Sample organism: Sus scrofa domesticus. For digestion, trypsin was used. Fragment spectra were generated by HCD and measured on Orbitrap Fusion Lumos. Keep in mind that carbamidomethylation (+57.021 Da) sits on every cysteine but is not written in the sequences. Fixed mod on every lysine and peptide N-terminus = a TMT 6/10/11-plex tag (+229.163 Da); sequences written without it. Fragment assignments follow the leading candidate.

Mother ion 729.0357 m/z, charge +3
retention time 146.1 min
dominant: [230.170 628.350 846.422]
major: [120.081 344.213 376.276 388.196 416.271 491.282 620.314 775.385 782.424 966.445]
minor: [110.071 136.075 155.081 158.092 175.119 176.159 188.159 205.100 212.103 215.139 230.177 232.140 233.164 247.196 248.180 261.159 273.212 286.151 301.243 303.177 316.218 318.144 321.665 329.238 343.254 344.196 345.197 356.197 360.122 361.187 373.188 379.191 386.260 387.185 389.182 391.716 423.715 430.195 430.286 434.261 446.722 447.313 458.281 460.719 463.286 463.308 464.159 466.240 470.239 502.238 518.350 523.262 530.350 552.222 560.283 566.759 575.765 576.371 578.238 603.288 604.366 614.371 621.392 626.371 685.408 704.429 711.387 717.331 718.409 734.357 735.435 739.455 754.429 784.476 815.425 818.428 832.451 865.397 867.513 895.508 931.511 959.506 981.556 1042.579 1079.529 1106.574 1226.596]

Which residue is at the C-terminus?
The residue is arginine (R).

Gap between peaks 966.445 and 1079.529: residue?
Spacing 113.084 -> leucine or isoleucine (L/I), residue mass 113.084.

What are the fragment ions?
175.12 (y1 +R), 232.14 (y2 +G), 303.18 (y3 +A), 466.24 (y4 +Y), 523.26 (y5 +G), 620.31 (y6 +P), 734.36 (y7 +N), 865.40 (y8 +M), 966.45 (y9 +T), 1079.53 (y10 +I), 1226.60 (y11 +F), 329.24 (b1 +V), 416.27 (b2 +S), 628.35 (b4 +PD), 775.39 (b5 +M[+15.9949]), 846.42 (b6 +A), 959.51 (b7 +I), 1106.57 (b8 +F), 158.09 (y1-17), 286.15 (y3-17), 603.29 (y6-17), 717.33 (y7-17), 711.39 (b5-64), 782.42 (b6-64), 895.51 (b7-64), 1042.58 (b8-64), 301.24 (a1), 818.43 (a6), 931.51 (a7), 318.14 (internal PGY), 360.12 (internal PDM[+15.9949]), 389.18 (internal PGYA), 120.08 (F immonium), 136.08 (Y immonium), 230.17 (whole tag)

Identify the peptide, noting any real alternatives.
VSPDM[+15.9949]AIFITMNPGYAGR (0.99)

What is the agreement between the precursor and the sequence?
By calculation the m/z is 729.0376, which means an error of -2.6 ppm.

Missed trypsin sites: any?
The peptide contains none.

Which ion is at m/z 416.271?
Ion b2 is the peak at m/z 416.271: the first 2 residues (VS), charge 1+.